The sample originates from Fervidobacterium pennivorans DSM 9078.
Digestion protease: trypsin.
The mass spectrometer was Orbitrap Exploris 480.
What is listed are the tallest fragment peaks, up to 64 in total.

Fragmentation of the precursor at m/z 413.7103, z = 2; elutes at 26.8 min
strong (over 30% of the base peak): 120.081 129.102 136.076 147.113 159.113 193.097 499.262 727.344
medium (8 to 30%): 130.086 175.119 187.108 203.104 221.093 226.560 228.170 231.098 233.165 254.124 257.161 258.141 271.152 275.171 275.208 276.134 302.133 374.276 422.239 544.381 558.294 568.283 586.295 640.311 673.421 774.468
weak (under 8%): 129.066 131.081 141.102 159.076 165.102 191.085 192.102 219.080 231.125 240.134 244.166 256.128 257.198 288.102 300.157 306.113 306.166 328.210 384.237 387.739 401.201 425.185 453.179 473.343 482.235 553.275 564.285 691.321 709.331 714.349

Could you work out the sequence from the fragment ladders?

The neutral mass of the precursor (m/z 413.7103, 2+) is 825.406 Da.

Stepping through the y ions from the C-terminus, beginning from water plus a proton (19.018):
y1 147.113: +128.095 = K
y2 275.171: +128.058 = Q
y3 422.239: +147.068 = F
y4 553.275: +131.036 = M
y5 640.311: +87.036 = S
y6 727.344: +87.033 = S
End of the y ladder to MH+: 99.07 = V

The peptide comes out as VSSMFQK, calculated mass 825.405 Da.

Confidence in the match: 99%
Ion assignments:
129.102  y1-H2O
727.344  y6
120.081  imm. F
159.113  a2
147.113  y1
640.311  y5
130.086  y1-NH3
422.239  y3
187.108  b2
258.141  y2-NH3
275.171  y2
257.161  y2-H2O
553.275  y4
288.102  int SSM-H2O
453.179  int SSMF
306.113  int SSM
709.331  y6-H2O
256.128  b3-H2O